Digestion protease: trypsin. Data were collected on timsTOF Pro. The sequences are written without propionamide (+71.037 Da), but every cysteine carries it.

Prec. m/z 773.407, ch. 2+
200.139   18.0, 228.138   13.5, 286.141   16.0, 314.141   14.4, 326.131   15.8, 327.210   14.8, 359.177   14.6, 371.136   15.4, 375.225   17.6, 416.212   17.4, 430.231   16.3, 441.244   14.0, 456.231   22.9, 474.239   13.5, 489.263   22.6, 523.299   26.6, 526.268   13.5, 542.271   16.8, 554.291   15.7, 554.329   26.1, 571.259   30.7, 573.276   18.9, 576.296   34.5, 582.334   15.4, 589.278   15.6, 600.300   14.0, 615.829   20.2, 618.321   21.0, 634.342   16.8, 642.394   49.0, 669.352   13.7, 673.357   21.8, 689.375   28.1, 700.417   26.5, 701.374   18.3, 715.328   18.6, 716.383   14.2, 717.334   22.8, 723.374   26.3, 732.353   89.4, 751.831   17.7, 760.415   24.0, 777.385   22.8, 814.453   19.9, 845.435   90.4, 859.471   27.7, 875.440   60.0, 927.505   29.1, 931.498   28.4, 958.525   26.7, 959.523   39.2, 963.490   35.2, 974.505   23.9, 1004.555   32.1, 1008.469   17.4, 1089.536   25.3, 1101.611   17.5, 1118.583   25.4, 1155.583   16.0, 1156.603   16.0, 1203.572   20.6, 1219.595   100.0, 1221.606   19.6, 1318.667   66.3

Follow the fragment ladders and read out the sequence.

Precursor m/z = 773.407, charge = 2+, neutral mass = 1544.799 Da.

y series | from C-terminus | start H2O + H+ (19.018):
y ion 375.225: +356.207 = an unassigned stretch
y ion 489.263: +114.038 = N
y ion 618.321: +129.058 = E
y ion 732.353: +114.032 = N
y ion 845.435: +113.082 = L/I
y ion 958.525: +113.090 = L/I
y ion 1219.595: +261.070 = a gap consistent with C(+71.04) + S, or M(+15.99) + N
y ion 1318.667: +99.072 = V
From: last y ion; to: whole peptide (MH+); difference: 227.14 = a gap consistent with A + R, or L/I + N, or Q + V

b ions, from the N-terminus, starting at a proton (1.007):
b2 228.138: +227.131 = a gap consistent with A + R, or L/I + N, or Q + V
b4 441.244: +213.106 = a gap consistent with G + R, or N + V
b6 701.374: +260.130 = a gap consistent with L/I + M(+15.99), or P + Y
b7 814.453: +113.079 = L/I

Joining the ladders at b 441.244 and y 1219.595: 114.02 = N
Joining the ladders at b 441.244 and y 958.525: 147.05 = M(+15.99)

So far the sequence reads (227.131 Da)VNM[+15.9949]LLNEN(356.207 Da), with masses in place of the unread parts. Read L as L or I.

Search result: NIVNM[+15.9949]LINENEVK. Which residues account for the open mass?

227.131 = NI (calculated 227.127)
356.207 = EVK (calculated 356.206)
Peptide mass: 1544.787 Da (calculated).

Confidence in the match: high
What each peak is: 200.139: a2; 228.138: b2; 375.225: y3; 441.244: b4; 474.239: internal IVNM[+15.9949]; 489.263: y4; 571.259: b5-17; 600.300: y5-18; 618.321: y5; 701.374: b6; 715.328: y6-17; 716.383: y12(2+); 732.353: y6; 814.453: b7; 845.435: y7; 958.525: y8; 1219.595: y10; 1318.667: y11